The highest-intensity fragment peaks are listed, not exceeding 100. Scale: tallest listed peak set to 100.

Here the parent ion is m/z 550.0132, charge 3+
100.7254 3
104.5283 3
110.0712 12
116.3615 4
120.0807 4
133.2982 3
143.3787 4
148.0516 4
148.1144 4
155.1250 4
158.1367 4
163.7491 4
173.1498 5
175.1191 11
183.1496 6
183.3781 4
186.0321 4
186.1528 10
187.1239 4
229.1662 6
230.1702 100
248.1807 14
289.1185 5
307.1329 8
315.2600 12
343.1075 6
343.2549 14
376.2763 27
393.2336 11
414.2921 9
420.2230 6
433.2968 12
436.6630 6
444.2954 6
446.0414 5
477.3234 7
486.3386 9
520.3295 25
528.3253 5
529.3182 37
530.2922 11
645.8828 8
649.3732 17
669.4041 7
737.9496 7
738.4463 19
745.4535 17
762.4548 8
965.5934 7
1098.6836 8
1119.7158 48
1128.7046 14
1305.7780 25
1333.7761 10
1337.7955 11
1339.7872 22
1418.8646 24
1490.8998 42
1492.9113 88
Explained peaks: y1 = 376.2763, y2 = 433.2968, y3 = 520.3295, y4 = 649.3732, y5 = 762.4548, y6 = 1119.7158, y8 = 1305.7780, b1 = 343.2549, b2 = 414.2921, b3 = 529.3182, b6 = 1128.7046, a1 = 315.2600, cleaved tag = 230.1702
Possible sequences:
- (+229.16)-IADK(+229.16)IESGK(+229.16) [confident, 99%]
Modified residues: a TMT 6/10/11-plex tag on the N-terminus, a TMT 6/10/11-plex tag on K4 and a TMT 6/10/11-plex tag on K9 | Formula: C65[13C]12H133N14[15N]3O21 | Calculated mass: 1647.0176 Da | Mass error: +0.1 ppm | Bonds covered: 8 of 8 | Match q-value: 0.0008

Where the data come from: The sample was sourced from Canis lupus familiaris. Sample conditions: strain: MDCK-II. Protein cleavage by trypsin. The experiment used Orbitrap Fusion Lumos as its mass spectrometer.